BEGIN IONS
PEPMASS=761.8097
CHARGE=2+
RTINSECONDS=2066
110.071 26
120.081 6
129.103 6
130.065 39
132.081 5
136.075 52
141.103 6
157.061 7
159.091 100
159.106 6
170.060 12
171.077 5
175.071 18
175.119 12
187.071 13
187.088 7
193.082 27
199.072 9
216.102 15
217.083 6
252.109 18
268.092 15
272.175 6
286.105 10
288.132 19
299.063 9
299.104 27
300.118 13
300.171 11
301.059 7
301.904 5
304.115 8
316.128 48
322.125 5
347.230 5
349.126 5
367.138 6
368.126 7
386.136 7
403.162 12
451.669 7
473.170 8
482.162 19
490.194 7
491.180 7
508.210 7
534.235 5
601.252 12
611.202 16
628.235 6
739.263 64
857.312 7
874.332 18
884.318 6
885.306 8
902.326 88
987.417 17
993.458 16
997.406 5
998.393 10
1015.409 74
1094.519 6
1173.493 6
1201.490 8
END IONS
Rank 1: HNDDEQYIWESS
Posterior probability: 0.99
Competing matches: none found
Mods: none
Formula: C65H87N17O26
Theoretical neutral mass: 1521.6008 Da
Explained intensity: 71%
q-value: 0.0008
Measured neutral mass: 1521.605 Da
Peptide ends: one end was not made by the enzyme
Residues the ladder does not order: H1-N2
Interpreted peaks: 159.091 is imm W, 902.326 is b7, 1015.409 is b8, 739.263 is b6, 136.075 is imm Y, 316.128 is internal WE, 193.082 is y2, 110.071 is imm H, 288.132 is internal WE-CO, 482.162 is b4, 252.109 is b2, 175.071 is y2-H2O, 874.332 is a7, 987.417 is a8, 611.202 is b5, 403.162 is internal WES, 601.252 is b9(2+), 300.171 is internal IW, 998.393 is b8-NH3, 199.072 is internal ES-H2O, 885.306 is b7-NH3, 1201.490 is b9, 304.115 is y3-H2O, 451.669 is b7(2+), 508.210 is y4, 490.194 is y4-H2O, 367.138 is b3, 217.083 is internal ES, 1173.493 is a9, 884.318 is b7-H2O, 272.175 is internal IW-CO, 349.126 is b3-H2O, 322.125 is y3, 997.406 is b8-H2O

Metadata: The proteins had been digested by trypsin. Instrument used: Q Exactive. Fragmentation used: HCD.